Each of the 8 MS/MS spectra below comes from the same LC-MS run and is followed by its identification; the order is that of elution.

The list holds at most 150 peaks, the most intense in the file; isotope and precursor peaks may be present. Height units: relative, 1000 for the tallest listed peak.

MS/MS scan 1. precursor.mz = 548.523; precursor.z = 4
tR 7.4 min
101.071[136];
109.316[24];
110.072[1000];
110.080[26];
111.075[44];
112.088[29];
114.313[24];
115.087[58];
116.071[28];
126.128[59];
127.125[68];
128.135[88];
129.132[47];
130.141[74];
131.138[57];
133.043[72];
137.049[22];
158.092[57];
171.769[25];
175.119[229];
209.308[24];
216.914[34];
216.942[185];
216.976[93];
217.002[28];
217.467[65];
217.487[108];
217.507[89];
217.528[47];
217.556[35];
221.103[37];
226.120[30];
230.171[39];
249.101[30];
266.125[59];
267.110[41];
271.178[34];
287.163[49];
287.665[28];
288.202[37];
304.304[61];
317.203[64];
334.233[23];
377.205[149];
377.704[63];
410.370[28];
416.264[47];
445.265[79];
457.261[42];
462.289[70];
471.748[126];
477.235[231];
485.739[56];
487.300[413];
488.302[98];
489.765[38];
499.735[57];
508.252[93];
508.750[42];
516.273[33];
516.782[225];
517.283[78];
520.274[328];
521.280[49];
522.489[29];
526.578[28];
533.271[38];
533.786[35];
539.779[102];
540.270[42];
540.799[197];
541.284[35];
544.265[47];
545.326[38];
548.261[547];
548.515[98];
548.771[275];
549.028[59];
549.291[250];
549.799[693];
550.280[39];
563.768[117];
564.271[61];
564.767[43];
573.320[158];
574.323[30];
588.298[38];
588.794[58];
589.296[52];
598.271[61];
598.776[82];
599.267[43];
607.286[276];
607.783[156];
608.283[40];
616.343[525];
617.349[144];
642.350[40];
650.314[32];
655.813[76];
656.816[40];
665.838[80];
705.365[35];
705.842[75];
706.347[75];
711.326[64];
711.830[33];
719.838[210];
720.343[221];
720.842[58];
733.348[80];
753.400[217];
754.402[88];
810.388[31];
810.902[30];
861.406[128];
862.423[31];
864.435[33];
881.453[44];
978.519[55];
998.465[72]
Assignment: [TMT6plex]-SQQC[Carbamidomethyl]QHQSPQHEAQLR (high)
Matched intensity: 55%
Interpreted peaks: y1 175.119, y2 288.202, y3 416.264, y4 487.300, y5 616.343, y6 753.400, y6²⁺ 377.205, y7 881.453, y8 978.519, y8²⁺ 489.765, y9²⁺ 533.271, y11²⁺ 665.838, b1 317.203, b2 445.265, b3 573.320, b4 733.348, b5 861.406, b6 998.465, b6²⁺ 499.735, b7²⁺ 563.768, b8²⁺ 607.286, b9²⁺ 655.813, b10²⁺ 719.838, y1-NH3 158.092, y2-NH3 271.178, y7-NH3 864.435, y10-H2O²⁺ 588.298, y10-NH3²⁺ 588.794, b8-H2O²⁺ 598.271, b8-NH3²⁺ 598.776, b10-NH3²⁺ 711.326, a3 545.326, precursor-NH3⁴⁺ 544.265, int PQ 226.120, int HE-H2O 249.101, int QH 266.125, int HE 267.110, immonium Q 101.071, immonium H 110.072, immonium R-NH3 112.088, immonium C(cam) 133.043, intact tag 230.171, reporter 126.128, reporter 127.125, reporter 128.135, reporter 129.132, reporter 130.141, reporter 131.138, immonium H isotope 111.075, y6²⁺ isotope 377.704, y4 isotope 488.302, b7²⁺ isotope 564.271, b3 isotope 574.323, y10-NH3²⁺ isotope 589.296, b8²⁺ isotope 607.783, b8²⁺ 2nd isotope 608.283, y5 isotope 617.349, b10-NH3²⁺ isotope 711.830, b10²⁺ isotope 720.343, b10²⁺ 2nd isotope 720.842, y6 isotope 754.402

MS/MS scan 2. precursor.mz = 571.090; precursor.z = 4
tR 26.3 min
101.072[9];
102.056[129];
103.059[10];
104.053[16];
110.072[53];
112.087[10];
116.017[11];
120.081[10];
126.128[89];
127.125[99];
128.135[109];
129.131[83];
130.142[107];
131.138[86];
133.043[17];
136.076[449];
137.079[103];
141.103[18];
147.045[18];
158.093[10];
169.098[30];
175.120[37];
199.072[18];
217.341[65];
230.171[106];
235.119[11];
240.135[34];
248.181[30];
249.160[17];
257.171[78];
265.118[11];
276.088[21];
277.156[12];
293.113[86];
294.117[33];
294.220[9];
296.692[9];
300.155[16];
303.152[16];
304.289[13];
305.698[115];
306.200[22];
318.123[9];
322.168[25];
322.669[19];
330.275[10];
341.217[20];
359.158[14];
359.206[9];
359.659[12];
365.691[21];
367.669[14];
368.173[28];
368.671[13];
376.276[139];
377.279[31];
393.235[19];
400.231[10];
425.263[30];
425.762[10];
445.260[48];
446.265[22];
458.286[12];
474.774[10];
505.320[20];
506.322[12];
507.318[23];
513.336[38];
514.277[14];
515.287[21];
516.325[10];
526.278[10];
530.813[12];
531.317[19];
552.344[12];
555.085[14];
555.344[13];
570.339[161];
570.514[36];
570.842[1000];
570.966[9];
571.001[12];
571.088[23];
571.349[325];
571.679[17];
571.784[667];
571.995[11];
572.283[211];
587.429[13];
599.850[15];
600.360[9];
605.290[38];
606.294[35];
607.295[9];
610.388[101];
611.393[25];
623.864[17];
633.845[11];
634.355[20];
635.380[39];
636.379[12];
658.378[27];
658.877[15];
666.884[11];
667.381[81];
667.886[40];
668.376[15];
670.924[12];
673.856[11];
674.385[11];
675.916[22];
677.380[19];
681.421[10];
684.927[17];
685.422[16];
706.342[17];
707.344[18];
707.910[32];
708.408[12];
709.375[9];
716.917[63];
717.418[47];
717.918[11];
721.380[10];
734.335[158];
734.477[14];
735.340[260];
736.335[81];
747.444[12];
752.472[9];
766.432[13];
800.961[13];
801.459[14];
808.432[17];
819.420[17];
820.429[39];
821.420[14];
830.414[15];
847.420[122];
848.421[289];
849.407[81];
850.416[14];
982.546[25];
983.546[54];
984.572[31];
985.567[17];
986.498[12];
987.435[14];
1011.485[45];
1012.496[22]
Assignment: [TMT6plex]-K[TMT6plex]PM[Oxidation]SLASGSVPAAPHK[TMT6plex] (high)
Matched intensity: 24%
Interpreted peaks: y1 376.276, y2 513.336, y2²⁺ 257.171, y3 610.388, y3²⁺ 305.698, y4 681.421, y4²⁺ 341.217, y6²⁺ 425.263, b1 587.429, b1²⁺ 294.220, b5²⁺ 516.325, b8²⁺ 623.864, b9²⁺ 667.381, b10²⁺ 716.917, b12²⁺ 800.961, b5-H2O²⁺ 507.318, b9-H2O²⁺ 658.378, b10-H2O²⁺ 707.910, precursor-CH4SO⁴⁺ 555.085, precursor⁴⁺ 571.088, int PAA 240.135, immonium M 104.053, immonium H 110.072, intact tag 230.171, reporter 126.128, reporter 127.125, reporter 128.135, reporter 129.131, reporter 130.142, reporter 131.138, y3²⁺ isotope 306.200, y1 isotope 377.279, y6²⁺ isotope 425.762, y3 isotope 611.393, b9-H2O²⁺ isotope 658.877, b9²⁺ isotope 667.886, b10-H2O²⁺ isotope 708.408, b10²⁺ isotope 717.418, b10²⁺ 2nd isotope 717.918, b12²⁺ isotope 801.459

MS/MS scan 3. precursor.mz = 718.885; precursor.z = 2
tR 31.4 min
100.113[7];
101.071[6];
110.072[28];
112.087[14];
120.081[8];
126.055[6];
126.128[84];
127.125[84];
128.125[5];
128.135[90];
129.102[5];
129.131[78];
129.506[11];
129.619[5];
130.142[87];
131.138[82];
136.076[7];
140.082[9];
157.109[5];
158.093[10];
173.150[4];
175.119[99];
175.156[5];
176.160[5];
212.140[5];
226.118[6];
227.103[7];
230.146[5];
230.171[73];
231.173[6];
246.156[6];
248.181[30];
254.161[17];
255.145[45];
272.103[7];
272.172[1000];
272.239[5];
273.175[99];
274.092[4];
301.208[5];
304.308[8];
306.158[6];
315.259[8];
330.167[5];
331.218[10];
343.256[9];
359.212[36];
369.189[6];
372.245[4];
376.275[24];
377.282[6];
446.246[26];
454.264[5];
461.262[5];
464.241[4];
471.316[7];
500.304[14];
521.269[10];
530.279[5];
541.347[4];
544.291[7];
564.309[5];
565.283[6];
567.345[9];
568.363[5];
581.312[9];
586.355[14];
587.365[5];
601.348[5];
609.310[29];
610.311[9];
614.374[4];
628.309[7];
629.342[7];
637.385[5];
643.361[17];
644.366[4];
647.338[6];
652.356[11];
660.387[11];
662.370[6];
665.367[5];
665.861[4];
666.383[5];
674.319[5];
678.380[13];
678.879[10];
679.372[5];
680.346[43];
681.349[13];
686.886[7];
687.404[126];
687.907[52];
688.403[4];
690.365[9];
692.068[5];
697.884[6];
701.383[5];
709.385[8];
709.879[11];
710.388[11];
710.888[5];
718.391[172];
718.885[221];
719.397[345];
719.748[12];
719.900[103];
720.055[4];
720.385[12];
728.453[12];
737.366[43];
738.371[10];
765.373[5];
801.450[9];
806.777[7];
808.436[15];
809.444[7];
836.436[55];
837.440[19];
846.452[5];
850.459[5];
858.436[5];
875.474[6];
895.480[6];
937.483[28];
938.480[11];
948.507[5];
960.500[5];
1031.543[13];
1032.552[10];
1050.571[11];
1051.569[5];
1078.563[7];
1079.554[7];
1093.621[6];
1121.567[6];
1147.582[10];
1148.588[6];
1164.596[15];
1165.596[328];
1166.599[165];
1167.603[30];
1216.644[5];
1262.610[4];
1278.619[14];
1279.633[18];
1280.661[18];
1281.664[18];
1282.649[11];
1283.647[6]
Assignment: [TMT6plex]-ESYAGVTLDPR (high)
Matched intensity: 66%
Interpreted peaks: y1 175.119, y2 272.172, y10 1078.563, b1 359.212, b2 446.246, b3 609.310, b4 680.346, b5 737.366, b6 836.436, b7 937.483, b8 1050.571, b9 1165.596, y1-H2O 157.109, y1-NH3 158.093, y2-H2O 254.161, y2-NH3 255.145, y3-H2O 369.189, b9-H2O 1147.582, a1 331.218, a3 581.312, a4 652.356, a6 808.436, precursor-H2O²⁺ 709.879, precursor²⁺ 718.885, int TLD 330.167, immonium R-NH3 112.087, immonium Y 136.076, intact tag 230.171, reporter 126.128, reporter 127.125, reporter 128.125, reporter 128.135, reporter 129.131, reporter 130.142, reporter 131.138, intact tag isotope 231.173, y2 isotope 273.175, b3 isotope 610.311, b4 isotope 681.349, b5 isotope 738.371, a6 isotope 809.444, b6 isotope 837.440, b7 isotope 938.480, b8 isotope 1051.569, b9-H2O isotope 1148.588, b9 isotope 1166.599, b9 2nd isotope 1167.603

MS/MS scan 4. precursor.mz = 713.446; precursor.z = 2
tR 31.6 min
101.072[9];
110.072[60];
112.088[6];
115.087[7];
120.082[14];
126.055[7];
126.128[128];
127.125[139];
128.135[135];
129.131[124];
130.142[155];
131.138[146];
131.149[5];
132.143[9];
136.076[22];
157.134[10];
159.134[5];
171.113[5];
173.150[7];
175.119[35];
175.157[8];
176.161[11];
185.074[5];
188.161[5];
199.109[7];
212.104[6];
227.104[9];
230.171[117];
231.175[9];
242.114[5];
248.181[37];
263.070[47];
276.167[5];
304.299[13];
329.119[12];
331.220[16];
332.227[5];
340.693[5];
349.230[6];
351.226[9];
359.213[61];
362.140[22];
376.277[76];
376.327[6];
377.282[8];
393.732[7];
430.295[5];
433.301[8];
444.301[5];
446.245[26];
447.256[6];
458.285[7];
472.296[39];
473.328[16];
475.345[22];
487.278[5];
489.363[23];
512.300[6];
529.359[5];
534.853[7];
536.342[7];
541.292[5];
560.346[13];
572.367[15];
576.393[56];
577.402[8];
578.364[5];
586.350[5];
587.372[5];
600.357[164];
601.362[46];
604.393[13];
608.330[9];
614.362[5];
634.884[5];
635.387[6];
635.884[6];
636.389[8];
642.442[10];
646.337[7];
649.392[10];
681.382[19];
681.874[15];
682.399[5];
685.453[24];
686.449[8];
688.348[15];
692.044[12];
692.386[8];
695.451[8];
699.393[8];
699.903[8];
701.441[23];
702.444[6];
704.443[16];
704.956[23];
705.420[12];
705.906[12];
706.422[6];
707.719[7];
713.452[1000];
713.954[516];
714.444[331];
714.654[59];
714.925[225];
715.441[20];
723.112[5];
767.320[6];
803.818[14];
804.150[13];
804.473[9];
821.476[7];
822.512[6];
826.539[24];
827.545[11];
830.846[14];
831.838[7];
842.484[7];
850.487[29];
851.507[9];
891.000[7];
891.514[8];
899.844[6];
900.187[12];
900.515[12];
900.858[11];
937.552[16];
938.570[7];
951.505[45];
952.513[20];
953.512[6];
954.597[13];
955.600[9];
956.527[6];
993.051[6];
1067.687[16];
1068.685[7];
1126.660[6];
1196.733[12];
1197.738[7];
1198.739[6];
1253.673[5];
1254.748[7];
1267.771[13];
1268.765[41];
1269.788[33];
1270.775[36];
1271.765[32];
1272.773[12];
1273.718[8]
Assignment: [TMT6plex]-ELQIHSLK[TMT6plex] (fairly high)
Matched intensity: 63%
Interpreted peaks: y1 376.277, y2 489.363, y3 576.393, y5 826.539, y6 954.597, y7 1067.687, b1 359.213, b2 472.296, b3 600.357, b5 850.487, y4-H2O 695.451, a1 331.220, a2 444.301, a3 572.367, precursor-H2O²⁺ 704.443, precursor²⁺ 713.452, immonium Q 101.072, immonium H 110.072, intact tag 230.171, reporter 126.128, reporter 127.125, reporter 128.135, reporter 129.131, reporter 130.142, reporter 131.138, reporter 131.149, reporter isotope 132.143, intact tag isotope 231.175, a1 isotope 332.227, y1 isotope 377.282, y3 isotope 577.402, b3 isotope 601.362, precursor²⁺ isotope 713.954, y5 isotope 827.545, y6 isotope 955.600, y7 isotope 1068.685

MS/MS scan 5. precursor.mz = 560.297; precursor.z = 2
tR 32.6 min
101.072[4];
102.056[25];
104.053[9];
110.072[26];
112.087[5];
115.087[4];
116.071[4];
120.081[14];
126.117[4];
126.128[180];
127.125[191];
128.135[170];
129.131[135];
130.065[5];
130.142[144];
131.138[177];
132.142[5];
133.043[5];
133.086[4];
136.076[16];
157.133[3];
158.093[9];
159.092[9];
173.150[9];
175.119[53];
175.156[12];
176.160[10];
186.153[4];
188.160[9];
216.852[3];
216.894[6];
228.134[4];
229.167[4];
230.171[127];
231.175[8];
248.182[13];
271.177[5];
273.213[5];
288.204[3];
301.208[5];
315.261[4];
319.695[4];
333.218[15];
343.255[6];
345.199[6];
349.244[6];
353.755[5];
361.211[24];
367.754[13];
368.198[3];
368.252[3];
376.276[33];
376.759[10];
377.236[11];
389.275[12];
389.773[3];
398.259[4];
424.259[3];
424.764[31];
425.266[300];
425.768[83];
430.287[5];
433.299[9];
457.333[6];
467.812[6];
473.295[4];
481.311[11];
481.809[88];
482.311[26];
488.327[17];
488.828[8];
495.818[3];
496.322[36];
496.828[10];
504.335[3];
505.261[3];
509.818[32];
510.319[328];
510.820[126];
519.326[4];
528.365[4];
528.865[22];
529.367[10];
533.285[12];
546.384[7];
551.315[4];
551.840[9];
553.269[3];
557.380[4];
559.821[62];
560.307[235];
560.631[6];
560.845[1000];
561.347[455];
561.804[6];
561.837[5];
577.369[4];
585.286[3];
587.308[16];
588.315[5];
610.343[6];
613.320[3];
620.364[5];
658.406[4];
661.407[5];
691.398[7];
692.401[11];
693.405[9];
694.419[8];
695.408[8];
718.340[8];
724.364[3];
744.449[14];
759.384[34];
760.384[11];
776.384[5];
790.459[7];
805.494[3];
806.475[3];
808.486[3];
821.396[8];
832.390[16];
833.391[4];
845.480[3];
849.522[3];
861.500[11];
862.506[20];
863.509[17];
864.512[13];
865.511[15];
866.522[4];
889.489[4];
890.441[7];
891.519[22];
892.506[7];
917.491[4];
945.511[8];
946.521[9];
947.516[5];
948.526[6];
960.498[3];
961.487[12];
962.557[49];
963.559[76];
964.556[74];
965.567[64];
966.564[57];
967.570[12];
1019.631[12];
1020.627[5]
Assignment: [TMT6plex]-MPEMNIR (fairly high)
Matched intensity: 26%
Interpreted peaks: y1 175.119, y2 288.204, y4 533.285, y6 759.384, b1 361.211, b3 587.308, b4 718.340, b5 832.390, y1-NH3 158.093, y2-NH3 271.177, a1 333.218, immonium E 102.056, immonium M 104.053, immonium R-NH3 112.087, intact tag 230.171, reporter 126.117, reporter 126.128, reporter 127.125, reporter 128.135, reporter 129.131, reporter 130.142, reporter 131.138, reporter isotope 132.142, intact tag isotope 231.175, b3 isotope 588.315, y6 isotope 760.384, b5 isotope 833.391

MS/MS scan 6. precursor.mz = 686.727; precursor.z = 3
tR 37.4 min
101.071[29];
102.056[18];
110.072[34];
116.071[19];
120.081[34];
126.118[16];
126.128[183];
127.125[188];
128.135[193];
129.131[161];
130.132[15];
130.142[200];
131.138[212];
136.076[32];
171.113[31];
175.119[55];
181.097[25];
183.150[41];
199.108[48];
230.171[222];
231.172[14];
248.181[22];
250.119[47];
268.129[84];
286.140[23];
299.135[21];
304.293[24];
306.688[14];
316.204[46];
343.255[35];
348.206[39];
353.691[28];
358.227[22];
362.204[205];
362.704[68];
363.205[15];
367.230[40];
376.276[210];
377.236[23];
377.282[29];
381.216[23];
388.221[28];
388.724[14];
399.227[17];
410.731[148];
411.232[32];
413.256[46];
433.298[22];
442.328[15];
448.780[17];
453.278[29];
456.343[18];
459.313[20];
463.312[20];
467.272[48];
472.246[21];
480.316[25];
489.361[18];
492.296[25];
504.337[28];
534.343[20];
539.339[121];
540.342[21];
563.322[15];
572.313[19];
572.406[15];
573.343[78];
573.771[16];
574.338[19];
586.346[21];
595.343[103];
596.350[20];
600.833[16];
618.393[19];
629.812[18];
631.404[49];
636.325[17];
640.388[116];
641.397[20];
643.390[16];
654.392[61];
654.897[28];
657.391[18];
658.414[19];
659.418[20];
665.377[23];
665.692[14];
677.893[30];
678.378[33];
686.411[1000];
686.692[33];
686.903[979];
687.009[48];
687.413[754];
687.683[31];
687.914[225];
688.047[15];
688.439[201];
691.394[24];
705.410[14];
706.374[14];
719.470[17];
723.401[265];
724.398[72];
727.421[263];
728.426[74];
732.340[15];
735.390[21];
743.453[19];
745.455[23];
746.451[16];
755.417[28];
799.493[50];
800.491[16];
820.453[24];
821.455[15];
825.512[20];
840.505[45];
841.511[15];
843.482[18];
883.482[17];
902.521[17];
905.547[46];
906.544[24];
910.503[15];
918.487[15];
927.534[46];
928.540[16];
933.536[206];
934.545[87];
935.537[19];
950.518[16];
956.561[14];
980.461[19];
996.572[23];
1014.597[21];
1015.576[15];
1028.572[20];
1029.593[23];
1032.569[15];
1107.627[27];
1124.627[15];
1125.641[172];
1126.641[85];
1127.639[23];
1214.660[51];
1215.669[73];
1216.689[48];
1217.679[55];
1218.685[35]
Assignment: [TMT6plex]-HLDQPLPTSISTYK[TMT6plex] (high)
Matched intensity: 46%
Interpreted peaks: y1 376.276, y2 539.339, y3 640.388, y4 727.421, y5 840.505, y6 927.534, y8 1125.641, y8²⁺ 563.322, b1 367.230, b2 480.316, b3 595.343, b4 723.401, b4²⁺ 362.204, b5 820.453, b5²⁺ 410.731, b6 933.536, b6²⁺ 467.272, y6-NH3 910.503, y8-H2O 1107.627, b4-NH3 706.374, b4-NH3²⁺ 353.691, b9-H2O²⁺ 600.833, a6 905.547, precursor²⁺ 1029.593, int PT-CO 171.113, int PT-H2O 181.097, int PT 199.108, int PTS-H2O 268.129, int PTS 286.140, int LPTS 399.227, immonium Q 101.071, immonium H 110.072, immonium Y 136.076, intact tag 230.171, reporter 126.118, reporter 126.128, reporter 127.125, reporter 128.135, reporter 129.131, reporter 130.132, reporter 130.142, reporter 131.138, intact tag isotope 231.172, b4²⁺ isotope 362.704, b4²⁺ 2nd isotope 363.205, y1 isotope 377.282, b5²⁺ isotope 411.232, y2 isotope 540.342, b3 isotope 596.350, y3 isotope 641.397, b4 isotope 724.398, y4 isotope 728.426, b5 isotope 821.455, y5 isotope 841.511, a6 isotope 906.544, y6 isotope 928.540, b6 isotope 934.545, y8 isotope 1126.641, y8 2nd isotope 1127.639

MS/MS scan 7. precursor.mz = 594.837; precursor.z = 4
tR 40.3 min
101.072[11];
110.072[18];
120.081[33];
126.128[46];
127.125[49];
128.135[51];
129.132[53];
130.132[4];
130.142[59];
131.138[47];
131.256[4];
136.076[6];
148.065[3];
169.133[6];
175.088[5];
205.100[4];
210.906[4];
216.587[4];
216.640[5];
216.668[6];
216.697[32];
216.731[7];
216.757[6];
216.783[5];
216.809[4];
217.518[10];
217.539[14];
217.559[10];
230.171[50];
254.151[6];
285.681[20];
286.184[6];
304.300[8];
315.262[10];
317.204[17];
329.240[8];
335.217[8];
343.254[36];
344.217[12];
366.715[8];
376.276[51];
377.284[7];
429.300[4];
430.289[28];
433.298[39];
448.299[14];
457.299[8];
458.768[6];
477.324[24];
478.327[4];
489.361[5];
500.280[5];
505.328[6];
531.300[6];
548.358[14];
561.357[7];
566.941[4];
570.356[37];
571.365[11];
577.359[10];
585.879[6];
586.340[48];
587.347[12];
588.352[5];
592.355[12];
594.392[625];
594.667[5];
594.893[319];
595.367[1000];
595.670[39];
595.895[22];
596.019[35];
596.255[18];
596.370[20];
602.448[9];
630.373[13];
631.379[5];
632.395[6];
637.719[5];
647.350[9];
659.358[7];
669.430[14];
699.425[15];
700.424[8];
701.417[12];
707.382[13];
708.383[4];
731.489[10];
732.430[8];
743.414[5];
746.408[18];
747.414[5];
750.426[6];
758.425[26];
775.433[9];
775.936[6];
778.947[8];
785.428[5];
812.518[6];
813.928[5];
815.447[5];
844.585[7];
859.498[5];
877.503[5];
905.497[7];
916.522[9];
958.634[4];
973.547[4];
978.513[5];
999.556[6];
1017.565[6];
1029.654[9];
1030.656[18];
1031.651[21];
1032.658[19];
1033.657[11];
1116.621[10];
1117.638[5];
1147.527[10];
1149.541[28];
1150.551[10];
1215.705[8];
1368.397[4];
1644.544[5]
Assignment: [TMT6plex]-LQDLQGEK[TMT6plex]DALDSEK[TMT6plex] (high)
Matched intensity: 17%
Interpreted peaks: y1 376.276, y2 505.328, y3 592.355, y4 707.382, y10²⁺ 775.433, y14²⁺ 1017.565, b1 343.254, b3 586.340, b4 699.425, b9²⁺ 743.414, b10²⁺ 778.947, a1 315.262, immonium Q 101.072, intact tag 230.171, reporter 126.128, reporter 127.125, reporter 128.135, reporter 129.132, reporter 130.132, reporter 130.142, reporter 131.138, y1 isotope 377.284, b3 isotope 587.347, b3 2nd isotope 588.352, b4 isotope 700.424, y4 isotope 708.383, y10²⁺ isotope 775.936
Further peaks fit a co-eluting peptide: [TMT6plex]-LC[Carbamidomethyl]SGVLGTVVHGK[TMT6plex] [z=3] - y2 433.298, y3 570.356, y4 669.430, b5 746.408, b6 859.498, b7 916.522, b10 1215.705

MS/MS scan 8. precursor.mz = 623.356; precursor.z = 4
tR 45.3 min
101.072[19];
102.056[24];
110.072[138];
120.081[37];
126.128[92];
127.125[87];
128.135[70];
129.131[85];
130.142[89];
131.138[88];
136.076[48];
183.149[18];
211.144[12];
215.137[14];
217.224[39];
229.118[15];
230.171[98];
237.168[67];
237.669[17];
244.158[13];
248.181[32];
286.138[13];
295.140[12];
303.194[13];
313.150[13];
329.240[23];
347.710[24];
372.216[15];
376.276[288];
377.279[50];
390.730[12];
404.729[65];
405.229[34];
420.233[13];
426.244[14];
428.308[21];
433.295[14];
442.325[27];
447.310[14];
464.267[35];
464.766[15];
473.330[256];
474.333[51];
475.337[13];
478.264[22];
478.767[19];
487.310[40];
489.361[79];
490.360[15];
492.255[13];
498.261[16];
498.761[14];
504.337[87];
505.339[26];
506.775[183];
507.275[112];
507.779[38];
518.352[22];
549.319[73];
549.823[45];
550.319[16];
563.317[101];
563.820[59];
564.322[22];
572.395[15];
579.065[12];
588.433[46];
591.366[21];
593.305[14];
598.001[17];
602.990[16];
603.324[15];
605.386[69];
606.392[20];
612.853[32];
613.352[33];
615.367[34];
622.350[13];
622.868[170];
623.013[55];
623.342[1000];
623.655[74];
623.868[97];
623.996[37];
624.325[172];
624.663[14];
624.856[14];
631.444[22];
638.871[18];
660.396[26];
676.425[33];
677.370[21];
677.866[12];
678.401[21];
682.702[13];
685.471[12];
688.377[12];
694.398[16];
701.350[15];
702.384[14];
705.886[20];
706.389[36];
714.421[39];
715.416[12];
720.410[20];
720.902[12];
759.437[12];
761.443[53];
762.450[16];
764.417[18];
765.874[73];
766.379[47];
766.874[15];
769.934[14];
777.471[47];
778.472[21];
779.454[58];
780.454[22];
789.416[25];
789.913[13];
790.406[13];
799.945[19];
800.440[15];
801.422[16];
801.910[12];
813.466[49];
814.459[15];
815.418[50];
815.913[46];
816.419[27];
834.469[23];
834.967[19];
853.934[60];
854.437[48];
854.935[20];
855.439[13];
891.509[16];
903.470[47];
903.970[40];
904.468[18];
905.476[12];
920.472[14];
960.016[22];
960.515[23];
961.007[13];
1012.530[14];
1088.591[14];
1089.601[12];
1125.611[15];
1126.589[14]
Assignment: [TMT6plex]-VVYSTLAGEQYHEVLVPK[TMT6plex] (high)
Matched intensity: 34%
Interpreted peaks: y1 376.276, y2 473.330, y2²⁺ 237.168, y3 572.395, y4 685.471, y11²⁺ 764.417, y12²⁺ 799.945, y16³⁺ 688.377, b1 329.240, b2 428.308, b3 591.366, b4 678.401, b5 779.454, b12²⁺ 789.416, b13²⁺ 853.934, b14²⁺ 903.470, b15²⁺ 960.016, b4-H2O 660.396, b5-H2O 761.443, immonium Q 101.072, immonium E 102.056, immonium H 110.072, immonium Y 136.076, intact tag 230.171, reporter 126.128, reporter 127.125, reporter 128.135, reporter 129.131, reporter 130.142, reporter 131.138, y2²⁺ isotope 237.669, y1 isotope 377.279, y2 isotope 474.333, y2 2nd isotope 475.337, b5-H2O isotope 762.450, b5 isotope 780.454, b12²⁺ isotope 789.913, y12²⁺ isotope 800.440, b13²⁺ isotope 854.437, b13²⁺ 2nd isotope 854.935, b13²⁺ 3rd isotope 855.439, b14²⁺ isotope 903.970, b14²⁺ 2nd isotope 904.468, b15²⁺ isotope 960.515

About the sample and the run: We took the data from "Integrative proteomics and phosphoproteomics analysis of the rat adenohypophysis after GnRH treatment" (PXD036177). The sample was obtained from Rattus norvegicus. Conditions of this sample: material: adenohypophysis; multiplexed conditions: negative control and GnRH (gonadorelin) treated. The enzyme used for digestion was trypsin. Mass spectrometer: Q Exactive HF. Fragmentation method: HCD.